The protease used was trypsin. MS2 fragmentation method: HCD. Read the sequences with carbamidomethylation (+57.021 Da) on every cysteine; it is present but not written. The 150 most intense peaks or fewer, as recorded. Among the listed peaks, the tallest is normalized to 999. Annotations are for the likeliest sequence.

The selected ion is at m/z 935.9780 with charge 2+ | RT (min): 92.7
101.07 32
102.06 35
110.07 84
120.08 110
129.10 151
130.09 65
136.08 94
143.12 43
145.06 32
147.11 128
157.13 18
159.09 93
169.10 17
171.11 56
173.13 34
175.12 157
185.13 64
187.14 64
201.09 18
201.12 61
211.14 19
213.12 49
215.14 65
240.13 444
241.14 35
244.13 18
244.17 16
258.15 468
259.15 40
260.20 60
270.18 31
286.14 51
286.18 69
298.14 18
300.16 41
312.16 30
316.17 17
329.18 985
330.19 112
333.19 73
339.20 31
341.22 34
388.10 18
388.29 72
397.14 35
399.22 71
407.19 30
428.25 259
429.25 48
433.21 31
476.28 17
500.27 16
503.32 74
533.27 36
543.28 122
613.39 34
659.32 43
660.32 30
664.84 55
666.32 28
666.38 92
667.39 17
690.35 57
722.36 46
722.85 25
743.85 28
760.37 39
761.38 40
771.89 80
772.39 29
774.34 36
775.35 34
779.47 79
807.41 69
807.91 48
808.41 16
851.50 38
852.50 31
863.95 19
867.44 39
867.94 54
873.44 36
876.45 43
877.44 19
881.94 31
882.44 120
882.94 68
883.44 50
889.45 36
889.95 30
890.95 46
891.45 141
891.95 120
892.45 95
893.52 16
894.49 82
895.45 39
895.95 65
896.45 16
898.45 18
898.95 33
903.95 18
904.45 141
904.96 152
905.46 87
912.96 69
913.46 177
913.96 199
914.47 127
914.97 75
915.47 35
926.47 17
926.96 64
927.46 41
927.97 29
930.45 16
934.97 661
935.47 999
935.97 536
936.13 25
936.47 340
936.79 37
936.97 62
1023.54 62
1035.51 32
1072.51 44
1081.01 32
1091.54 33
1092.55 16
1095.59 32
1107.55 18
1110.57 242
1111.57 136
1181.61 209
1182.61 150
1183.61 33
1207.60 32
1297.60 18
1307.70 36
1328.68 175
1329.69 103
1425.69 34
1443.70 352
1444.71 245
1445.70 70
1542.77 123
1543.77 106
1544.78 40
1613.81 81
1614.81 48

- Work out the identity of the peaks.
  102.06,immonium E
120.08,immonium F
129.10,y1-18
130.09,y1-17
136.08,immonium Y
143.12,int. AV-28
145.06,b1
147.11,y1
157.13,int. IA-28
171.11,int. AV
185.13,int. IA
240.13,b2-18
241.14,b2-18+i
244.13,int. DK
258.15,b2
259.15,b2+i
260.20,y2
286.14,int. AVD
329.18,b3
330.19,b3+i
388.29,y3
399.22,int. IAVD
407.19,int. YDK
428.25,b4
429.25,b4+i
433.21,int. AVDF
503.32,y4
543.28,b5
664.84,y11^2
666.38,y5
667.39,y5+i
690.35,b6
722.36,y12^2
761.38,b7
771.89,y13^2
772.39,y13^2+i
779.47,y6
807.41,y14^2
807.91,y14^2+i
808.41,y14^2+2i
863.95,y15^2
894.49,y7
926.96,prec-18^2
927.46,prec-18^2+i
927.97,prec-18^2+2i
935.97,prec^2
936.47,prec^2+i
936.97,prec^2+2i
1023.54,y8
1110.57,y9
1111.57,y9+i
1181.61,y10
1182.61,y10+i
1183.61,y10+2i
1328.68,y11
1329.69,y11+i
1425.69,y12-18
1443.70,y12
1444.71,y12+i
1445.70,y12+2i
1542.77,y13
1543.77,y13+i
1544.78,y13+2i
1613.81,y14
1614.81,y14+i

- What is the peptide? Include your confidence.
  (+43.01)-TIAVDFASEDIYDKIK - 0.99

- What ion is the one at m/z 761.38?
  The ion b7 accounts for m/z 761.38: the first 7 residues (TIAVDFA), charge 1+.

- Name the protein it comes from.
  Very-long-chain 3-oxoacyl-CoA reductase (HSD17B12, Q53GQ0), residues 104 to 119.

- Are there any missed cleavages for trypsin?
  The peptide has 1, after K14.

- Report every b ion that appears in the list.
  b1, b2, b3, b4, b5, b6 and b7.